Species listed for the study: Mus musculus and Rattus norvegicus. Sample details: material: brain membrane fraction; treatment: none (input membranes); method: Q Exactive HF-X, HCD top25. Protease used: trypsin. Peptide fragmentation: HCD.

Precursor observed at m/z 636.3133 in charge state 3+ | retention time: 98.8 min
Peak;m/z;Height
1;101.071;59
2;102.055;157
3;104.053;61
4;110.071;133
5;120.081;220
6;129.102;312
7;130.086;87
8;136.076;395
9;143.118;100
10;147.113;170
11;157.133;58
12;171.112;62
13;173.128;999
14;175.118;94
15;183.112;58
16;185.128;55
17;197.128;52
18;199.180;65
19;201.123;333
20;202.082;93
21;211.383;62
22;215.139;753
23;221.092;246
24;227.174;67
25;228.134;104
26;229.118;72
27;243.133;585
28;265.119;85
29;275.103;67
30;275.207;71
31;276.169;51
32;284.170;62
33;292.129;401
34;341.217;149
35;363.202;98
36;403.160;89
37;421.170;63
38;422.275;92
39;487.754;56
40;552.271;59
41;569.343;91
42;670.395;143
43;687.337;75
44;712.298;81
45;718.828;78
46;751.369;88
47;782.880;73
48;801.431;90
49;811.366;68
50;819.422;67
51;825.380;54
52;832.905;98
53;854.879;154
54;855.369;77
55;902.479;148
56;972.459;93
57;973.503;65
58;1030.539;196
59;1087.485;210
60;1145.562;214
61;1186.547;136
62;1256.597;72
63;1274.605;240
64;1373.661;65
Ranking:
#1 IEYGAVEDGATMTFFKK: secure
PTMs: none; Elemental formula: C87H131N19O27S; Calculated mass: 1905.9183 Da; Error: -0.1 ppm; Bond coverage: 13 of 16; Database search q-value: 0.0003; Measured neutral mass: 1905.918 Da
Marked peaks: 102.06: E immonium, 104.05: M immonium, 120.08: F immonium, 129.10: y1-H2O, 130.09: y1-NH3, 136.08: Y immonium, 143.12: int. AV-CO, 147.11: y1, 171.11: int. AV, 215.14: a2, 221.09: int. YG, 228.13: int. GAV, 229.12: int. VE, 243.13: b2, 275.21: y2, 276.17: int. FK, 292.13: int. YGA, 421.17: int. EYGA, 422.28: y3, 569.34: y4, 670.40: y5, 687.34: y12^2, 751.37: y14^2, 801.43: y6, 832.91: y15^2, 902.48: y7, 1030.54: y9, 1145.56: y10, 1256.60: y11-H2O, 1274.61: y11, 1373.66: y12
Another precursor seems to contribute: SLSGGASYVDFLC(cam)HMHK (3+), giving 201.12: b2, 284.17: y2, 552.27: y4, 712.30: y5, 825.38: y6, 972.46: y7, 1087.49: y8, 1186.55: y9